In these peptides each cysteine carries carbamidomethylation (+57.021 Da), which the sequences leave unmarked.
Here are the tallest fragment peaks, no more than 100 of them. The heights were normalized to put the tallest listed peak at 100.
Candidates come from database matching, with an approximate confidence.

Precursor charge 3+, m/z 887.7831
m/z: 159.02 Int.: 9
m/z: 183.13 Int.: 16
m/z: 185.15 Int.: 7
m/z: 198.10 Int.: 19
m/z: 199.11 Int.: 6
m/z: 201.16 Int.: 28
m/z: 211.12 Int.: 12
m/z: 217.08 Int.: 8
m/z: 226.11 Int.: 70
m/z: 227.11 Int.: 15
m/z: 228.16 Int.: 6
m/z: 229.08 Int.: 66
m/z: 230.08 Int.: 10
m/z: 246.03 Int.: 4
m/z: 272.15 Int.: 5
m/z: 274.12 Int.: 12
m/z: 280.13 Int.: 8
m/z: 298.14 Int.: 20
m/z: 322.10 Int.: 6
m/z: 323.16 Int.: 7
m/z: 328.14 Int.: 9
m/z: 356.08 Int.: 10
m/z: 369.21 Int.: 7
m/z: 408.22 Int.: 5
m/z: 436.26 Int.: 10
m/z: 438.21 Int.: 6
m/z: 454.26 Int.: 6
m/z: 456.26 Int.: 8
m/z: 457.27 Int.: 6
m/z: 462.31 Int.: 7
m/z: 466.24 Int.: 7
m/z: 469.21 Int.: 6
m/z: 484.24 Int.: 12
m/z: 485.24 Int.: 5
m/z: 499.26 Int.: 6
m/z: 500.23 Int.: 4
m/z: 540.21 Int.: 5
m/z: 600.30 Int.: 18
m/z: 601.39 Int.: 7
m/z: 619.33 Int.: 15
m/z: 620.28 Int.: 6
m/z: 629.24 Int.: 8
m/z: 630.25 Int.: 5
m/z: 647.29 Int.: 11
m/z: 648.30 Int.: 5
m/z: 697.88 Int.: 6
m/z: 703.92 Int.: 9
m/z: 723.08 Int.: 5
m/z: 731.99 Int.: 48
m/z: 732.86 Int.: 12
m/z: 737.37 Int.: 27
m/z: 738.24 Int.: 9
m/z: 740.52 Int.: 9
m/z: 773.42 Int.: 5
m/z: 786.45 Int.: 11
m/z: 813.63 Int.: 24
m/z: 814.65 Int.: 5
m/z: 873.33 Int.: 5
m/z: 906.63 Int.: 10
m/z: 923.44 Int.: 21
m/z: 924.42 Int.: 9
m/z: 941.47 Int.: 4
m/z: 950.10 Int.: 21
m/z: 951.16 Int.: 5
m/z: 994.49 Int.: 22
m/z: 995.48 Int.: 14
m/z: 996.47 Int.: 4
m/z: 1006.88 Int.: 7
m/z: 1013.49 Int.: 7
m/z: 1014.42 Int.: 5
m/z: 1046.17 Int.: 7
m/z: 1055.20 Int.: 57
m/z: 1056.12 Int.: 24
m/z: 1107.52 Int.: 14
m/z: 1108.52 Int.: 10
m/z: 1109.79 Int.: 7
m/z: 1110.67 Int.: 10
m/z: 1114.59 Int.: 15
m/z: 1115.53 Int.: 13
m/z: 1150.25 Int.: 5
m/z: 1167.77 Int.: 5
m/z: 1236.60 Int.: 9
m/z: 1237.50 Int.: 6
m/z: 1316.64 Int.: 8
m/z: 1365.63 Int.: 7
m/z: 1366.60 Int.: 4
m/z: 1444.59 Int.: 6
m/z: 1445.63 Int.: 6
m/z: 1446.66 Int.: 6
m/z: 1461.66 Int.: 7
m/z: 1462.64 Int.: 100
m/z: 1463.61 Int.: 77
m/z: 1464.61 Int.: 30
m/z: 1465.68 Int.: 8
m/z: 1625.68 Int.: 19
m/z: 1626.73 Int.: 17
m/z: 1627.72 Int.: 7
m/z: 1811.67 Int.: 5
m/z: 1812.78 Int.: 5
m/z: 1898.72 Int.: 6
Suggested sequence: VEVPQPLSWYPEELAWHTNLSR(+10.01)
Confidence in the match: 0.99
Also possible: none close
Elemental formula: C117[13C]6H179N27[15N]4O35 | Explained intensity: 56% | From protein: RNA cytosine C(5)-methyltransferase NSUN2 (NSUN2, Q08J23) | Location: 112-133 | Taxon: Homo sapiens | Measured neutral mass: 2660.327 Da
Peak identities: 1462.64 = y12, 1463.61 = y12 isotope, 229.08 = b2, 1055.20 = y17++, 731.99 = y12++, 201.16 = a2, 737.37 = y6, 813.63 = y13++, 994.49 = y8, 923.44 = y7, 950.10 = y15++, 1625.68 = y13, 600.30 = y5, 1626.73 = y13 isotope, 1107.52 = y9, 995.48 = y8 isotope, 211.12 = b2-H2O, 906.63 = y14++, 1108.52 = y9 isotope, 1236.60 = y10, 159.02 = Imm-W, 703.92 = y17+++, 924.42 = y7 isotope, 328.14 = b3, 738.24 = y6 isotope, 601.39 = y5 isotope, 369.21 = y6++, 462.31 = y7++, 1046.17 = y17-H2O++, 185.15 = y1, 1365.63 = y11, 1445.63 = y12-NH3, 1237.50 = y10 isotope, 499.26 = y4, 1446.66 = y12-NH3 isotope, 1167.77 = y19++, 272.15 = y2, 1366.60 = y11 isotope

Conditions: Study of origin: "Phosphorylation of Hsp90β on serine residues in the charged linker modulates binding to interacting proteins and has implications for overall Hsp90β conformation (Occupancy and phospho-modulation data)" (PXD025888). The sample was sourced from Homo sapiens. MS used: Orbitrap Fusion. The fragment scans are low resolution (about ±0.5 m/z).